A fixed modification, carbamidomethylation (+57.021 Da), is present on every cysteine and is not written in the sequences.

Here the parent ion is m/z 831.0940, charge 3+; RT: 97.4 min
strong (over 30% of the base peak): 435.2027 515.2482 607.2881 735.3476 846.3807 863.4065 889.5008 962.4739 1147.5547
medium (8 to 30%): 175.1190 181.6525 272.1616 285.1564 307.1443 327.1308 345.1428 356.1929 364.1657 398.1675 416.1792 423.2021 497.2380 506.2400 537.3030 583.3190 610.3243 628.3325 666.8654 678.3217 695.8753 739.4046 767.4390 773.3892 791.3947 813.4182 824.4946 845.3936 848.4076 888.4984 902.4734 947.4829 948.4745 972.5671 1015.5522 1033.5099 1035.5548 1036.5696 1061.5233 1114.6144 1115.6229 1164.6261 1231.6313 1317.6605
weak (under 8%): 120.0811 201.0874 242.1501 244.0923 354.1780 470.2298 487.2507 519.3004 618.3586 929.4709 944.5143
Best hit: AGDTAVIYGVGGLGINAVQGATAAGCK (confidence 99%)
Modified residues: only the fixed ones | Chemical formula: C106H175N31O36S | Theoretical neutral mass: 2490.2537 Da | Precursor error: +2.6 ppm | Intensity explained: 70% | Bond coverage: 21 of 26 | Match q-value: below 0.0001 | From protein: Putative alcohol dehydrogenase D (adhD, P9WQB9)
Peaks accounted for: 244.0923 -> b3; 272.1616 -> internal-TAV; 285.1564 -> internal-GIN; 307.1443 -> y2; 327.1308 -> b4-18; 345.1428 -> b4; 356.1929 -> internal-GINA; 364.1657 -> y3; 398.1675 -> b5-18; 416.1792 -> b5; 423.2021 -> y9-18^2; 435.2027 -> y4; 487.2507 -> a6; 497.2380 -> b6-18; 506.2400 -> y5; 515.2482 -> b6; 607.2881 -> y6; 610.3243 -> b7-18; 628.3325 -> b7; 678.3217 -> y7; 735.3476 -> y8; 773.3892 -> b8-18; 791.3947 -> b8; 845.3936 -> y9-18; 846.3807 -> y9-17; 863.4065 -> y9; 929.4709 -> b10-18; 947.4829 -> b10; 962.4739 -> y10; 1033.5099 -> y11; 1061.5233 -> b12; 1147.5547 -> y12; 1231.6313 -> b14; 1317.6605 -> y14

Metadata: Source organism: Mycobacterium tuberculosis H37Rv. Proteolysis was carried out with trypsin. Acquisition instrument: Orbitrap Eclipse.